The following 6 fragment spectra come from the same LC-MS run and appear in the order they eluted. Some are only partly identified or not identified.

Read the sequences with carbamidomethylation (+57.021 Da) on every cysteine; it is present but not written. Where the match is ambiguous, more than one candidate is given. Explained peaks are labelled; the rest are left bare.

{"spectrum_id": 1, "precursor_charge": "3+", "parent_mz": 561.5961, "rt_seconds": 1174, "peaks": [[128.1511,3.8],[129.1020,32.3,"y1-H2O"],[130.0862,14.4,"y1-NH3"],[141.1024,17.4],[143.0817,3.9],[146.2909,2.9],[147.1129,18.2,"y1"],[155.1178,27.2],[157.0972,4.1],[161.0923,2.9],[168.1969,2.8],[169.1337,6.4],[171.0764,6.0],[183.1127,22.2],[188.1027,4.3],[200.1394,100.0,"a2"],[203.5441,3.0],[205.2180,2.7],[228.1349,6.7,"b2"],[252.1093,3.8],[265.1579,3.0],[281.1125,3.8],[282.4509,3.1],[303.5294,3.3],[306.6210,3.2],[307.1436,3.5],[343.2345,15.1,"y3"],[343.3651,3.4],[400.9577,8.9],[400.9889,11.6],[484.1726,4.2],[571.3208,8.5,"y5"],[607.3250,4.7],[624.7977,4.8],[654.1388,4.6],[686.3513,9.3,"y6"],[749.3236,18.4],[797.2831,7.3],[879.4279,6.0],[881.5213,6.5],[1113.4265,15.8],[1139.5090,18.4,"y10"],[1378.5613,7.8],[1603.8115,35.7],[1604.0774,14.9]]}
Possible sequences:
  NISTQSDNHDNNPVK (prob. 0.90)
Elemental formula: C67H107N23O28
Monoisotopic mass: 1681.7656 Da
Neutral mass: 1681.766 Da
Order not shown by the fragments: N1-I2, S3-Q5, S6-H9, P13-V14

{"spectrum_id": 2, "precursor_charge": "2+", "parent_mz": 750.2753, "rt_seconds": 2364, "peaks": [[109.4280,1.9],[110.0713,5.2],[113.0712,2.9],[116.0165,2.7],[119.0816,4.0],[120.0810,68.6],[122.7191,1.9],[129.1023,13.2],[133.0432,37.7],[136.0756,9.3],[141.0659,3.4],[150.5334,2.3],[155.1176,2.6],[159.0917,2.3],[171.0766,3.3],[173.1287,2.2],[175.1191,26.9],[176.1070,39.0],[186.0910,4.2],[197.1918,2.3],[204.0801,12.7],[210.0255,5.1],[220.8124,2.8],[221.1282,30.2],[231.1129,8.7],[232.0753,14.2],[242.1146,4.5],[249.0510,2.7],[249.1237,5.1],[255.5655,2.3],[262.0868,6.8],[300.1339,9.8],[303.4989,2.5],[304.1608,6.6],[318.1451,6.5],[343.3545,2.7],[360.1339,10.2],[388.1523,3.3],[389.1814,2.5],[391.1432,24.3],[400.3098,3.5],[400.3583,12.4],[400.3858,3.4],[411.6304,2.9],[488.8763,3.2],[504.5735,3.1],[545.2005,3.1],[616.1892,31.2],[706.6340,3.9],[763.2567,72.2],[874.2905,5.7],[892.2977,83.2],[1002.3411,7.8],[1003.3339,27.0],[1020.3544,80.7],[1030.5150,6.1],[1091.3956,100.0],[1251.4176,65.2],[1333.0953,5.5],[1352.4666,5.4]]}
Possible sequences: unidentified
Neutral mass: 1498.536 Da

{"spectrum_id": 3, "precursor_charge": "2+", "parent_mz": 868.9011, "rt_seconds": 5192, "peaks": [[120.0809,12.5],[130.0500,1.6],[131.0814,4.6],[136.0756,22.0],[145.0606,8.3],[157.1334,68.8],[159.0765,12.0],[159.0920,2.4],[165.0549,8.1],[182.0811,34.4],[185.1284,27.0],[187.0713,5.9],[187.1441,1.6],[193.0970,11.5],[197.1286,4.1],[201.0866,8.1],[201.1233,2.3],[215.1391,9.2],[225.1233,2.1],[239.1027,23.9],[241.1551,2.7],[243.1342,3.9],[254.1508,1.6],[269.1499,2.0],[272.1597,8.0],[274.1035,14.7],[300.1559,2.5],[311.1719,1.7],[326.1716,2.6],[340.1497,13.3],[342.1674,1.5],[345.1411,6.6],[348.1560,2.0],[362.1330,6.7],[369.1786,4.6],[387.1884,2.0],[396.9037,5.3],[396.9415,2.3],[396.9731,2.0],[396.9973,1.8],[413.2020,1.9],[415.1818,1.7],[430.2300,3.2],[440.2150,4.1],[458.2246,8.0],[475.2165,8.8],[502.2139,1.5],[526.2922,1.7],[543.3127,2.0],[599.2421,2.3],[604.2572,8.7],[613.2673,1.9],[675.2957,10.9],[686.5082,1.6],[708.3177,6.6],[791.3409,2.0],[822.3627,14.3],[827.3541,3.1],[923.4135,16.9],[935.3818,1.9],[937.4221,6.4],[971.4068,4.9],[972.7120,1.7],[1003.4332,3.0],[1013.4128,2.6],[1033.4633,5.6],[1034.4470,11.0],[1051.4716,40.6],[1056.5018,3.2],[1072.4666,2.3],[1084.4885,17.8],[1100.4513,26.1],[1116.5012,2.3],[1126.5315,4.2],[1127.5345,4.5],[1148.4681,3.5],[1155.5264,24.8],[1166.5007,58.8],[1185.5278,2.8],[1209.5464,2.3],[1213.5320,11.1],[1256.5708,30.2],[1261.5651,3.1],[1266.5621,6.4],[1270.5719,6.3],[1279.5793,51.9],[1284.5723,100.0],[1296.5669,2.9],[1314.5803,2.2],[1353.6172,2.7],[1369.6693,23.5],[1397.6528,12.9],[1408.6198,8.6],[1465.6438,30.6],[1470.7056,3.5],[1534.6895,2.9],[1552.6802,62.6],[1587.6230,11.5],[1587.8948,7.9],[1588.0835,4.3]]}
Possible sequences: unassigned
Neutral mass: 1735.788 Da

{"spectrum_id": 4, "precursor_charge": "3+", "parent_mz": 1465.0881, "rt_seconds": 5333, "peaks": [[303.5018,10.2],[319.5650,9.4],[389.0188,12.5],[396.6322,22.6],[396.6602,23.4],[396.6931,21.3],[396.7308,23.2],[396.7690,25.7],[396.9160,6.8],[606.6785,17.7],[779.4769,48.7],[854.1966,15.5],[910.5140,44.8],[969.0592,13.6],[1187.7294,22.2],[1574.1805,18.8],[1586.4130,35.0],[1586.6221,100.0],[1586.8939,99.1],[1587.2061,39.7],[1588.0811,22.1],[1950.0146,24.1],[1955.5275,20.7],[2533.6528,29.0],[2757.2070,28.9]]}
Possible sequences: unknown
Neutral mass: 4392.242 Da

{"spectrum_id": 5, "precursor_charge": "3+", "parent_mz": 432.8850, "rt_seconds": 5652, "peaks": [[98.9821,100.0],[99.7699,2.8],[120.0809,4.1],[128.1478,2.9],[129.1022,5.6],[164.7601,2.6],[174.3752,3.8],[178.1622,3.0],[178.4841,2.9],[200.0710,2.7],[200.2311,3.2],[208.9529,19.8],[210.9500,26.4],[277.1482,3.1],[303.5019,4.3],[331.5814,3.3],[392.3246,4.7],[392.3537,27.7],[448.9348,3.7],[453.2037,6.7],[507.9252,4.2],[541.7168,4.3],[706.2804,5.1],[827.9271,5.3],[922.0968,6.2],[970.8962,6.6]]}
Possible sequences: none found
Neutral mass: 1295.633 Da

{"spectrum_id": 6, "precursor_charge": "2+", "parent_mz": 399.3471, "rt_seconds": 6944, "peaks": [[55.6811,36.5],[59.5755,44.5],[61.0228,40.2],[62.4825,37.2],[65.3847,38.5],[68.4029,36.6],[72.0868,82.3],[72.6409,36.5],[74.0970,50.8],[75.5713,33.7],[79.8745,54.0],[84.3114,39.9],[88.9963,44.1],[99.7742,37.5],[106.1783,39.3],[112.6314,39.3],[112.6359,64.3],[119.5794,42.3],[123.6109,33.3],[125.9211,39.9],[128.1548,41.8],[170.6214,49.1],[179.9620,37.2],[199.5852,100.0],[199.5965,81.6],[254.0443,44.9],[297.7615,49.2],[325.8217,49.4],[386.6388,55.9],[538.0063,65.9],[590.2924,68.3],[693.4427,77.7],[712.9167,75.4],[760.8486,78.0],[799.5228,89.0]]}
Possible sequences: unidentified
Neutral mass: 796.680 Da

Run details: The sample analysed here came from Schistosoma mansoni. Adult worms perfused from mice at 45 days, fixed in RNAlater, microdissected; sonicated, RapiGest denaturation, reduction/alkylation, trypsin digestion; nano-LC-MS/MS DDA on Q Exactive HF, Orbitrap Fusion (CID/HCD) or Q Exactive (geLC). Cleaved with trypsin.